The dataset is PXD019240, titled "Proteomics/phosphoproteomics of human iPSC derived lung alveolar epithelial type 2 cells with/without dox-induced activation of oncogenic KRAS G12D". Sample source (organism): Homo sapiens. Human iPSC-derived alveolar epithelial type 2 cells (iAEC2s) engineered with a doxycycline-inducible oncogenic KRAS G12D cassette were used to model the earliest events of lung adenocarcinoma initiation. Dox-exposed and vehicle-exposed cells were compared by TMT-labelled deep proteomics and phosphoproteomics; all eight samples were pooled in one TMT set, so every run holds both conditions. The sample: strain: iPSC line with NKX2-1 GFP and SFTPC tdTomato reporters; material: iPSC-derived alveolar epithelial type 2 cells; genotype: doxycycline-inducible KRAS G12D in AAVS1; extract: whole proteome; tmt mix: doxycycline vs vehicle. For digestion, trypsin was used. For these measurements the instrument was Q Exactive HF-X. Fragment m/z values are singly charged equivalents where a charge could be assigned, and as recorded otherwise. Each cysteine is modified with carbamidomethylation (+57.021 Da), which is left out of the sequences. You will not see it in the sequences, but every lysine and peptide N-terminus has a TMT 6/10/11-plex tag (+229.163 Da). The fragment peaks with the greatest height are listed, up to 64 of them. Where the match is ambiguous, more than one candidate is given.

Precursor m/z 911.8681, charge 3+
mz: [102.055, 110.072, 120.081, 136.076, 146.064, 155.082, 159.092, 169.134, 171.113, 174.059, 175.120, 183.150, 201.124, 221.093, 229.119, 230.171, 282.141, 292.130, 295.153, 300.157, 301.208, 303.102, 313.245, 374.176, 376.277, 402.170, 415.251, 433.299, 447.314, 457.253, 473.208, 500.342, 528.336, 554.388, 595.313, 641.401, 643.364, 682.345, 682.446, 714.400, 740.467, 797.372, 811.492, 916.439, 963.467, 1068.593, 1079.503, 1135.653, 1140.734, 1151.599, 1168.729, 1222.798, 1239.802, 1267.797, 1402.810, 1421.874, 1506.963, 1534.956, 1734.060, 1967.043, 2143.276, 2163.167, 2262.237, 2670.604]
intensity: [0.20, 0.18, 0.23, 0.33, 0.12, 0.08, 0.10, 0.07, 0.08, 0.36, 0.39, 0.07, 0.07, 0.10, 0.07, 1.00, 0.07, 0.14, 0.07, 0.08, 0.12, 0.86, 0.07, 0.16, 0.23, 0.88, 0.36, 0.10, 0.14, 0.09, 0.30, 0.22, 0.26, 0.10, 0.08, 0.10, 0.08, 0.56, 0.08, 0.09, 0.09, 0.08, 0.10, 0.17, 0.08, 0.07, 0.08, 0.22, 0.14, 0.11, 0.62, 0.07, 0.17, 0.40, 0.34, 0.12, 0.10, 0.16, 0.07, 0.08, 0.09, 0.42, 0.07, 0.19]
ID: ANIPWKVPGLPTPIENM[+15.9949]ILR
How sure: 90%
From protein: Pre-mRNA-processing-splicing factor 8 (PRPF8, Q6P2Q9); Residues: 722-741; Species: Homo sapiens; Neutral mass: 2732.582 Da; Order not fixed by the main ion series: P4-K6, P8-G9, P11-L19
Fragment assignments: Imm-E (102.055), Imm-W (159.092), y1 (175.120), intact tag (230.171), b1 (301.208), b2 (415.251), a3 (500.342), b3 (528.336), int. KVP (554.388), int. PWK (641.401), int. PWKV (740.467), y10-CH4SO (1135.653), a6 (1140.734), b6 (1168.729), a7 (1239.802), b7 (1267.797), y13-CH4SO (1402.810), b9 (1421.874), a10 (1506.963), b10 (1534.956)